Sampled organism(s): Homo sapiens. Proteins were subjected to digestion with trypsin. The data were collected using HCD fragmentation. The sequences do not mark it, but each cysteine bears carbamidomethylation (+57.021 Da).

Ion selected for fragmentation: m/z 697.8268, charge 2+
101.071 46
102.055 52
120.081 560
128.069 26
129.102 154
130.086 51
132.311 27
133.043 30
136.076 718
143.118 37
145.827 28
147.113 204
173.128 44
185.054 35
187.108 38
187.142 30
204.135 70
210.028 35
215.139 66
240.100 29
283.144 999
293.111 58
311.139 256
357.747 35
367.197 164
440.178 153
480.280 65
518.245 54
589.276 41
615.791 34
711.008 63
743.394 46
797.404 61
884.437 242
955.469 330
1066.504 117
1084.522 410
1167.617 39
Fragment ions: a2+ at 283.144; imm. Y at 136.076; imm. F at 120.081; y10+ at 1084.522; y9+ at 955.469; b2+ at 311.139; y8+ at 884.437; y1+ at 147.113; y3+ at 367.197; y1-H2O+ at 129.102; b3+ at 440.178; y10-H2O+ at 1066.504; y2+ at 204.135; y4+ at 480.280; y7+ at 797.404; internal YQ[Deamidated] at 293.111; imm. E at 102.055; y1-NH3+ at 130.086; y2-NH3+ at 187.108; y11-NH3++ at 615.791
Candidate: FYQ[Deamidated]ASTSELYGK [99%]
Modifications: deamidation on Q3
Formula: C64H91N13O22
Error: -0.8 ppm
Matched intensity: 87%
From protein: GDP-mannose 4,6 dehydratase (GMDS, O60547)
Residues: 150-161
Species: Homo sapiens
Order not fixed by the main ion series: F1-Y2, T6-E8